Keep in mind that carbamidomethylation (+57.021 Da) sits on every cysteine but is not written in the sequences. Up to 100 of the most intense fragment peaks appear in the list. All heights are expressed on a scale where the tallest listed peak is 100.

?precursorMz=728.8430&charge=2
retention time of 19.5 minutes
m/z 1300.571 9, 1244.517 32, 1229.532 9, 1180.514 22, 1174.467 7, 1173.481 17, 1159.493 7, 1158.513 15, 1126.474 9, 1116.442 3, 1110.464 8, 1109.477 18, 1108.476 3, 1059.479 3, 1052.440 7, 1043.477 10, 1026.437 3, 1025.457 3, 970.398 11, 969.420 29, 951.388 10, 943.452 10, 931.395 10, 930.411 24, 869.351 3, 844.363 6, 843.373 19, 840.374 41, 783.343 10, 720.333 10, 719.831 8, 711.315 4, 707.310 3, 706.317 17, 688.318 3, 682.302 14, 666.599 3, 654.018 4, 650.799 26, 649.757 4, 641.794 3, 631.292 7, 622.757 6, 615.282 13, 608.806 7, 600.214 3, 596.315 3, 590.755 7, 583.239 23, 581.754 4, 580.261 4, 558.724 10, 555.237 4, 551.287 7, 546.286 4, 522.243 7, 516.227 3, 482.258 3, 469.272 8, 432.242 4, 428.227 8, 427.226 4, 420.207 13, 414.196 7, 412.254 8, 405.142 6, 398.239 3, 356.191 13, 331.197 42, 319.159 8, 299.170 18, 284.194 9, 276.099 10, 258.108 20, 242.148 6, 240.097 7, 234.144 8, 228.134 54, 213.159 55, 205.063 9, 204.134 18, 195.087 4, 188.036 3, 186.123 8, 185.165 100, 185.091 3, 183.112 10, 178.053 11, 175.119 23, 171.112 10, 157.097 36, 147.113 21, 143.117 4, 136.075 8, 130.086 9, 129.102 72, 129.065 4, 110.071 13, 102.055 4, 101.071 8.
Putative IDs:
1) GVAADLSHCNTPSK: 99%
Modifications: only the fixed ones | Calculated mass: 1455.6776 Da | Precursor mass error: -4.2 ppm | Explained intensity: 40% | Bond coverage: 12 of 13 | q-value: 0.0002 | Observed mass: 1455.671 Da | Order not fixed by the main ion series: G1-V2
Identified fragments: imm. H (110.07), a2+ (129.10), y1-NH3+ (130.09), y1+ (147.11), b2+ (157.10), b3+ (228.13), y2+ (234.14), VAA internal (242.15), AAD internal (258.11), b4+ (299.17), y3+ (331.20), b5+ (414.20), y4+ (432.24), y9++ (522.24), y5+ (546.29), b11-NH3++ (555.24), y11++ (615.28), y12-H2O++ (641.79), y12++ (650.80), y6+ (706.32), precursor-H2O++ (719.83), precursor-NH3++ (720.33), y7+ (843.37), y8+ (930.41), b10+ (1025.46), y9+ (1043.48), b11-H2O+ (1108.48), b11-NH3+ (1109.48), b11+ (1126.47), y10+ (1158.51)

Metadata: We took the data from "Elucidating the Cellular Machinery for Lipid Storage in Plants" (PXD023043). The sample derives from Nicotiana benthamiana. Experimental condition: material: leaf GFP affinity capture eluate; extract: GFP-Trap pull-down, in-gel trypsin digest. Proteins were cut into peptides with trypsin. What were the spectra measured on? Q Exactive.